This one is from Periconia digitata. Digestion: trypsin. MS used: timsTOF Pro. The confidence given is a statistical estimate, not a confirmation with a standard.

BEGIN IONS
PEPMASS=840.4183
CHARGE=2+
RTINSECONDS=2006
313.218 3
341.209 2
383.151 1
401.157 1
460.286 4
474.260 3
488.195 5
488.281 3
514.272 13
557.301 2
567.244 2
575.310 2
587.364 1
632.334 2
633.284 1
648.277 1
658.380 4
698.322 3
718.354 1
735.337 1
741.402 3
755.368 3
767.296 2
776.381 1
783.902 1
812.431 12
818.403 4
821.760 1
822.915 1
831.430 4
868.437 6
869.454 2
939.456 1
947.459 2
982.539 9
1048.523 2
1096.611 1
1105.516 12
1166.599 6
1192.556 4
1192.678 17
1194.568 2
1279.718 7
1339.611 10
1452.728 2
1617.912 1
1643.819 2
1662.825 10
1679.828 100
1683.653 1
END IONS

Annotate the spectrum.
1679.828 = p; 1105.516 = y10; 1339.611 = y12; 460.286 = a5; 658.380 = y6; 818.403 = y7; 1192.556 = y11; 313.218 = a4; 488.281 = b5; 474.260 = y4; 947.459 = y8; 557.301 = b6-H2O; 632.334 = b7; 341.209 = b4; 575.310 = b6

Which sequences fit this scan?
VGAIFSGTEC(+57.02)AIEGLR
How sure: 99%

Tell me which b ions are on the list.
b4, b5, b6 and b7.

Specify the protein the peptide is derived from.
Mitochondrial import inner membrane translocase subunit TIM22 (PDIGIT_LOCUS2977, A0A9W4XLZ2), residues 175 to 190.

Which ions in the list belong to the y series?
y4, y6, y7, y8, y10, y11 and y12.

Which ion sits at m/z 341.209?
m/z 341.209, ion b4, the first 4 residues (VGAI), charge 1+.